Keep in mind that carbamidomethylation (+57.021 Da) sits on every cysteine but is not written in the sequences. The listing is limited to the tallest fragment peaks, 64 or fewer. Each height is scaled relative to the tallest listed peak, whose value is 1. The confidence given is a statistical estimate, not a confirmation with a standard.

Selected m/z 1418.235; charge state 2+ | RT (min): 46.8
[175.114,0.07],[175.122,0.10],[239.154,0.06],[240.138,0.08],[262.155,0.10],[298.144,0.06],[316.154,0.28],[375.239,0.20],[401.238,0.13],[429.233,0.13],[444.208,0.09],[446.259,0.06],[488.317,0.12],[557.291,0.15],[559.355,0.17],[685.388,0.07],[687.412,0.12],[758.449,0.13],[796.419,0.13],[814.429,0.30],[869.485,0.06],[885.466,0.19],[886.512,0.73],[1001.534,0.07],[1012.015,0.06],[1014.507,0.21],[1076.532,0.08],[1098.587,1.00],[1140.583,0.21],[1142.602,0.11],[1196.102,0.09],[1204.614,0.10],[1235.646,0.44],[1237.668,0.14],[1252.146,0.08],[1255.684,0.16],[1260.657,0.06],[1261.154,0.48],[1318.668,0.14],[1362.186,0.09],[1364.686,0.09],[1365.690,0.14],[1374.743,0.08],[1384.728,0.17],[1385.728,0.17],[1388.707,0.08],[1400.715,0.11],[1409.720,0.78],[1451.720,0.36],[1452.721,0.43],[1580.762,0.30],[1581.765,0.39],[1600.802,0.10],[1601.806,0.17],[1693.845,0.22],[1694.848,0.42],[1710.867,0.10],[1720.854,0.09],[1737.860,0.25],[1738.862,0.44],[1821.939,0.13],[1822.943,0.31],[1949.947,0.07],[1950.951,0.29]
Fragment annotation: 401.238 -> a4+, 429.233 -> b4+, 444.208 -> SDLQ internal, 488.317 -> y4+, 557.291 -> b5+, 559.355 -> y5+, 685.388 -> b6+, 687.412 -> y6+, 758.449 -> y7+, 796.419 -> b7-H2O+, 814.429 -> b7+, 869.485 -> y8-NH3+, 885.466 -> b8+, 886.512 -> y8+, 1001.534 -> y9+, 1014.507 -> b9+, 1098.587 -> y10+, 1142.602 -> b10+, 1235.646 -> y11+, 1237.668 -> b11-H2O+, 1252.146 -> y22-NH3++, 1255.684 -> b11+, 1260.657 -> y22++, 1364.686 -> y12+, 1365.690 -> y12+ iso1, 1384.728 -> b12+, 1385.728 -> b12+ iso1, 1409.720 -> parent-NH3++, 1451.720 -> y13+, 1452.721 -> y13+ iso1, 1580.762 -> y14+, 1581.765 -> y14+ iso1, 1600.802 -> b14+, 1601.806 -> b14+ iso1, 1693.845 -> y15+, 1694.848 -> y15+ iso1, 1737.860 -> b15+, 1738.862 -> b15+ iso1, 1821.939 -> y16+, 1949.947 -> b17+
Hits:
  LSDLQKEAEKLESEHPDQAQAILSR: 0.99
Monoisotopic mass: 2834.4410 Da
Share of listed intensity explained: 74%
Protein match: Spectrin beta chain, non-erythrocytic 1 (SPTBN1, Q01082)
Species: Homo sapiens
Order taken from the database: L1-D3, I22-R25

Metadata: The sample was sourced from Homo sapiens. The proteins underwent trypsin digestion. The technique used to fragment the peptides was HCD.